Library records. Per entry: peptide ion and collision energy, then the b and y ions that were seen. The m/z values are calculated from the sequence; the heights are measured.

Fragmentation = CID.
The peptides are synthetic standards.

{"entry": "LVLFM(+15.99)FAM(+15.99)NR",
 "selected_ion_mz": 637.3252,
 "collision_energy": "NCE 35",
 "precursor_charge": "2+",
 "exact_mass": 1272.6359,
 "peakList": [[213.160,0.111,"b2"],[289.162,0.063,"y2"],[326.244,0.105,"b3"],[401.173,0.059,"y6^2+"],[436.197,0.158,"y3"],[473.312,0.056,"b4"],[474.707,0.129,"y7^2+"],[507.234,0.206,"y4"],[531.249,1.000,"y8^2+"],[580.783,0.070,"y9^2+"],[620.348,0.123,"b5"],[654.303,0.283,"y5"],[767.416,0.098,"b6"],[801.338,0.326,"y6"],[838.453,0.106,"b7"],[948.407,0.442,"y7"],[985.489,0.084,"b8"],[1061.491,0.304,"y8"],[1099.531,0.047,"b9"],[1160.559,0.003,"y9"]]}

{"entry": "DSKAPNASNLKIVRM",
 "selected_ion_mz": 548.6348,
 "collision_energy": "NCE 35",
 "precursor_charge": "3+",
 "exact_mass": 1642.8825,
 "peakList": [[166.084,0.001,"b3^2+"],[203.066,0.002,"b2"],[203.118,0.002,"y3^2+"],[250.129,0.002,"b5^2+"],[306.159,0.012,"y2"],[307.151,0.002,"b6^2+"],[323.707,0.009,"y5^2+"],[331.161,0.028,"b3"],[342.669,0.004,"b7^2+"],[380.249,0.008,"y6^2+"],[386.185,0.005,"b8^2+"],[402.198,0.111,"b4"],[405.228,0.024,"y3"],[437.271,0.013,"y7^2+"],[443.207,0.005,"b9^2+"],[480.787,0.006,"y8^2+"],[499.251,0.084,"b5"],[516.305,0.024,"y9^2+"],[518.312,0.083,"y4"],[563.796,0.004,"b11^2+"],[573.327,0.024,"y10^2+"],[613.294,0.040,"b6"],[620.338,0.006,"b12^2+"],[621.853,1.000,"y11^2+"],[646.407,0.061,"y5"],[657.372,0.621,"y12^2+"],[669.872,0.004,"b13^2+"],[684.331,0.007,"b7"],[721.419,0.049,"y13^2+"],[747.923,0.006,"b14^2+"],[759.491,0.014,"y6"],[764.935,0.003,"y14^2+"],[771.363,0.007,"b8"],[873.534,0.007,"y7"],[885.406,0.015,"b9"],[960.566,0.008,"y8"],[998.490,0.010,"b10"],[1031.603,0.006,"y9"],[1126.585,0.001,"b11"],[1145.646,0.001,"y10"],[1242.699,0.001,"y11"]]}

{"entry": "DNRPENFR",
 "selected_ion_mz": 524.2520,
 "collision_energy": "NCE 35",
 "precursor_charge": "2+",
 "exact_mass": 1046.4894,
 "peakList": [[175.119,0.007,"y1"],[230.077,0.002,"b2"],[322.187,0.005,"y2"],[331.666,0.003,"y5^2+"],[363.662,0.001,"b6^2+"],[386.178,0.021,"b3"],[409.717,0.014,"y6^2+"],[436.230,0.028,"y3"],[437.196,0.008,"b7^2+"],[466.738,1.000,"y7^2+"],[483.231,0.001,"b4"],[565.273,0.002,"y4"],[612.274,0.021,"b5"],[662.326,0.077,"y5"],[726.317,0.008,"b6"],[818.427,0.001,"y6"],[873.385,0.011,"b7"]]}

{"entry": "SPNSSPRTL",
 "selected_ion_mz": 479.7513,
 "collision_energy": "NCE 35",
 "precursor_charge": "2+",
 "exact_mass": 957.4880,
 "peakList": [[185.092,0.224,"b2"],[233.150,0.026,"y2"],[243.655,0.017,"y4^2+"],[287.171,0.007,"y5^2+"],[299.135,0.066,"b3"],[330.687,0.013,"y6^2+"],[363.680,0.019,"b7^2+"],[386.167,0.240,"b4"],[387.709,0.178,"y7^2+"],[389.251,0.051,"y3"],[414.204,0.128,"b8^2+"],[436.235,0.636,"y8^2+"],[473.199,0.076,"b5"],[486.303,1.000,"y4"],[570.252,0.015,"b6"],[573.336,0.833,"y5"],[660.367,0.645,"y6"],[726.353,0.035,"b7"],[774.410,0.544,"y7"],[827.401,0.015,"b8"],[871.463,0.012,"y8"]]}

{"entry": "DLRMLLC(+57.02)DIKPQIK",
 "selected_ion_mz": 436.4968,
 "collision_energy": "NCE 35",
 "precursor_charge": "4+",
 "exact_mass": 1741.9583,
 "peakList": [[147.113,0.007,"y1"],[193.113,0.009,"b3^2+"],[205.139,0.003,"y5^3+"],[229.118,0.050,"b2"],[243.158,0.021,"y4^2+"],[258.634,0.013,"b4^2+"],[260.197,0.006,"y2"],[281.176,0.007,"y7^3+"],[307.205,0.013,"y5^2+"],[315.176,0.127,"b5^2+"],[334.520,0.171,"y8^3+"],[363.747,0.258,"y6^2+"],[371.718,0.140,"b6^2+"],[372.214,0.191,"y9^3+"],[385.219,0.081,"b3"],[388.255,0.017,"y3"],[409.909,0.039,"y10^3+"],[420.226,0.045,"b10^3+"],[421.261,0.292,"y7^2+"],[451.733,0.063,"b7^2+"],[452.577,0.012,"b11^3+"],[453.589,0.014,"y11^3+"],[485.308,0.046,"y4"],[495.264,0.014,"b12^3+"],[501.276,1.000,"y8^2+"],[505.623,0.237,"y12^3+"],[509.246,0.035,"b8^2+"],[516.260,0.080,"b4"],[532.958,0.087,"b13^3+"],[543.318,0.034,"y13^3+"],[557.818,0.702,"y9^2+"],[565.788,0.001,"b9^2+"],[613.403,0.112,"y5"],[614.360,0.157,"y10^2+"],[629.344,0.188,"b5"],[678.362,0.003,"b11^2+"],[679.880,0.015,"y11^2+"],[726.487,0.017,"y6"],[742.392,0.088,"b12^2+"],[742.428,0.088,"b6"],[798.934,0.001,"b13^2+"],[841.514,0.004,"y7"],[902.459,0.001,"b7"],[1001.545,0.001,"y8"],[1017.486,0.001,"b8"],[1130.570,0.001,"b9"]]}

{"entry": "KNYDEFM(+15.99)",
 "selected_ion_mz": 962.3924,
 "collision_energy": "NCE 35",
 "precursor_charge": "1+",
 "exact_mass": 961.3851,
 "peakList": [[313.122,0.057,"y2"],[406.208,0.068,"b3"],[442.164,0.022,"y3"],[521.235,0.429,"b4"],[557.191,0.048,"y4"],[650.278,0.382,"b5"],[720.255,0.157,"y5"],[797.346,1.000,"b6"],[834.297,0.204,"y6"]]}

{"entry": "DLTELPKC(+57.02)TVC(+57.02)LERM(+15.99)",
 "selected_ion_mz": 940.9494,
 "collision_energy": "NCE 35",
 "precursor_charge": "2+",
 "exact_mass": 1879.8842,
 "peakList": [[322.154,0.031,"y2"],[330.166,0.026,"b3"],[399.224,0.005,"b7^2+"],[451.197,0.027,"y3"],[459.209,0.121,"b4"],[479.239,0.001,"b8^2+"],[542.733,0.009,"y8^2+"],[564.281,0.028,"y4"],[572.293,0.098,"b5"],[579.297,0.002,"b10^2+"],[606.780,0.027,"y9^2+"],[655.307,0.438,"y10^2+"],[659.312,0.003,"b11^2+"],[669.345,0.014,"b6"],[711.849,0.273,"y11^2+"],[724.312,0.109,"y5"],[776.370,0.075,"y12^2+"],[780.376,0.007,"b13^2+"],[797.440,0.007,"b7"],[823.380,0.061,"y6"],[826.894,0.192,"y13^2+"],[858.426,0.256,"b14^2+"],[883.436,0.426,"y14^2+"],[924.428,0.131,"y7"],[957.471,0.032,"b8"],[1058.519,0.018,"b9"],[1084.458,0.221,"y8"],[1157.587,0.027,"b10"],[1212.553,0.048,"y9"],[1309.606,1.000,"y10"],[1317.618,0.012,"b11"],[1422.690,0.052,"y11"],[1430.702,0.008,"b12"],[1551.733,0.018,"y12"],[1559.744,0.034,"b13"],[1652.781,0.003,"y13"],[1715.845,0.002,"b14"]]}